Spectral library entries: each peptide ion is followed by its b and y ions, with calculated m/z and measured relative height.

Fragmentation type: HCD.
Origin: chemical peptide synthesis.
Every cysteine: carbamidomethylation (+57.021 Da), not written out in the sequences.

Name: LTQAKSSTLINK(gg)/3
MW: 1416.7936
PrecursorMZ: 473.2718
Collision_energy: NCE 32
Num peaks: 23
215.139 32 b2
244.645 4 y3²⁺
261.156 100 y1
343.198 7 b3
375.199 87 y2
395.227 4 y6²⁺
409.224 2 b8²⁺
414.235 16 b4
438.743 1 y7²⁺
488.283 18 y3
542.330 6 b5
579.330 1 b11²⁺
601.367 4 y4
629.362 6 b6
652.862 3 y11²⁺
702.414 3 y5
716.394 10 b7
789.446 4 y6
817.441 23 b8
876.479 2 y7
930.525 19 b9
1004.573 2 y8
1075.611 2 y9

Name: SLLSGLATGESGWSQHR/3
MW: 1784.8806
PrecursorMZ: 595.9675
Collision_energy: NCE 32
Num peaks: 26
175.119 17 y1
201.123 100 b2
312.178 15 y2
314.207 14 b3
357.178 1 y5²⁺
385.688 2 y6²⁺
401.239 3 b4
429.204 8 y7²⁺
440.236 10 y3
458.261 1 b5
493.726 2 y8²⁺
522.236 13 y9²⁺
527.268 29 y4
572.760 28 y10²⁺
608.279 31 y11²⁺
664.821 8 y12²⁺
693.331 23 y13²⁺
713.348 11 y5
736.847 41 y14²⁺
770.369 25 y6
793.390 22 y15²⁺
857.401 36 y7
986.444 10 y8
1043.465 39 y9
1144.513 33 y10
1215.550 16 y11

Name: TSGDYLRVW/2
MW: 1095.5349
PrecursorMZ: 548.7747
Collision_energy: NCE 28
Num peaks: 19
189.087 37 b2
205.097 14 y1
246.108 2 b3
304.166 5 y2
361.135 9 b4
368.711 2 y5²⁺
397.196 2 b7²⁺
446.730 1 b8²⁺
460.267 16 y3
498.251 3 y8²⁺
524.199 2 b5
573.351 25 y4
637.283 1 b6
736.414 33 y5
793.384 7 b7
851.441 19 y6
892.452 11 b8
908.462 100 y7
995.495 24 y8

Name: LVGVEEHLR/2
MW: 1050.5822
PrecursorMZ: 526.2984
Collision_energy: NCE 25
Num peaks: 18
175.119 3 y1
213.160 33 b2
270.181 10 b3
288.203 3 y2
342.177 1 y5²⁺
369.250 5 b4
391.711 3 y6²⁺
420.222 57 y7²⁺
425.262 5 y3
469.756 30 y8²⁺
498.292 1 b5
554.305 8 y4
683.347 29 y5
764.394 2 b7
782.416 5 y6
839.437 100 y7
877.478 2 b8
938.505 5 y8

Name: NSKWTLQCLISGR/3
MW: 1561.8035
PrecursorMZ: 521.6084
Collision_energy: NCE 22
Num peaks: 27
175.119 1 y1
202.082 6 b2
216.632 2 y4²⁺
232.140 9 y2
273.174 6 y5²⁺
319.172 47 y3
330.177 2 b3
353.189 15 y6²⁺
365.698 2 b6²⁺
417.219 27 y7²⁺
429.727 33 b7²⁺
432.257 100 y4
473.761 2 y8²⁺
509.742 33 b8²⁺
545.341 57 y5
566.284 15 b9²⁺
617.304 17 b5
622.826 2 b10²⁺
666.342 2 b11²⁺
681.372 19 y11²⁺
705.371 80 y6
724.888 15 y12²⁺
730.388 38 b6
833.430 19 y7
858.447 16 b7
1018.477 11 b8
1131.562 6 b9

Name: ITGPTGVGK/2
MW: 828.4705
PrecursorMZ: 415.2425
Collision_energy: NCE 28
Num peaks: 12
147.113 2 y1
204.134 7 y2
215.139 29 b2
279.666 10 y6²⁺
303.203 4 y3
308.177 3 y7²⁺
358.701 5 y8²⁺
360.224 10 y4
461.272 5 y5
558.325 15 y6
615.346 100 y7
716.394 68 y8

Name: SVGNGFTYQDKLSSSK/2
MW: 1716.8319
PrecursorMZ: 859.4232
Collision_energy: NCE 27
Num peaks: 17
187.108 15 b2
234.145 12 y2
321.177 9 y3
408.209 22 y4
521.293 13 y5
649.388 16 y6
680.841 12 y12²⁺
737.862 21 y13²⁺
764.415 9 y7
766.373 100 y14²⁺
892.473 18 y8
1055.537 35 y9
1156.584 42 y10
1303.653 17 y11
1310.638 7 b12
1360.674 9 y12
1531.739 21 y14

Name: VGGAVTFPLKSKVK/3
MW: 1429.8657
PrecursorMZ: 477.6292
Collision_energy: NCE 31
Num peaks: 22
147.113 10 y1
157.097 17 b2
214.119 8 b3
246.181 6 y2
285.156 10 b4
374.276 1 y3
400.274 12 y7²⁺
461.308 5 y4
473.808 8 y8²⁺
524.332 17 y9²⁺
573.866 17 y10²⁺
589.403 4 y5
593.353 4 b12²⁺
609.384 7 y11²⁺
637.895 31 y12²⁺
666.406 100 y13²⁺
702.487 2 y6
799.540 40 y7
946.608 12 y8
1047.656 15 y9
1146.724 1 y10
1185.699 3 b12

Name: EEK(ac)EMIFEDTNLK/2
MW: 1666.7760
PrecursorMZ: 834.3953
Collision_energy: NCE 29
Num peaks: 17
147.113 4 y1
259.092 3 b2
260.197 4 y2
374.240 7 y3
429.198 17 b3
475.287 14 y4
558.241 9 b4
590.314 18 y5
689.281 6 b5
705.353 7 y11²⁺
719.357 24 y6
802.365 3 b6
866.425 100 y7
979.509 51 y8
1110.550 49 y9
1239.593 36 y10
1409.698 6 y11